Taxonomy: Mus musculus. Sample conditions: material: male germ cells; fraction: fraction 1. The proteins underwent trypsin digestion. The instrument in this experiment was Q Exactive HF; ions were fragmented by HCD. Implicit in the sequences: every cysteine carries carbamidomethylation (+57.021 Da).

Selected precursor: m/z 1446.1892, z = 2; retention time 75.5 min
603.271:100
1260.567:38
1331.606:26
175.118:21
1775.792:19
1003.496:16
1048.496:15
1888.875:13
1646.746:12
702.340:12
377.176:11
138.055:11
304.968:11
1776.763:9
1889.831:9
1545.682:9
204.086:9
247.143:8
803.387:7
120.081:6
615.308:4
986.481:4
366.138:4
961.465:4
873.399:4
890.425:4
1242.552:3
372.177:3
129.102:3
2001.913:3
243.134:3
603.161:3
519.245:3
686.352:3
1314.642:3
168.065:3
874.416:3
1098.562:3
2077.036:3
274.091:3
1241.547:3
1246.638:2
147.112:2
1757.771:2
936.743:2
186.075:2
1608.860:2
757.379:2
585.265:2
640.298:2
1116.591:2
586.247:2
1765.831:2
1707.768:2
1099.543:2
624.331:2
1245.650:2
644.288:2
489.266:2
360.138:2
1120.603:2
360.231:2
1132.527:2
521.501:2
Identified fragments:
mz,ion
175.118,y1
377.176,y3
603.271,y5
702.340,y6
803.387,y7
874.416,y8
961.465,y9
1048.496,y10
1260.567,y12
1331.606,y13
1545.682,y15
1646.746,y16
1775.792,y17
1888.875,y18
247.143,b2
360.231,b3
489.266,b4
890.425,b8
1003.496,b9
1116.591,b10
585.265,y5-H2O
586.247,y5-NH3
1242.552,y12-H2O
1757.771,y17-H2O
873.399,b8-NH3
986.481,b9-NH3
243.134,internal-IE
360.138,internal-EET
372.177,internal-IEE
519.245,internal-FIEE
120.081,F immonium
Best candidate: VFIEETGNLIETVDAPDSSATVPESDR (99%)
Mods: none
Error: -2.8 ppm
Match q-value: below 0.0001
Source protein: RNA polymerase II-associated protein 3 (Rpap3, Q9D706)
Taxon: Mus musculus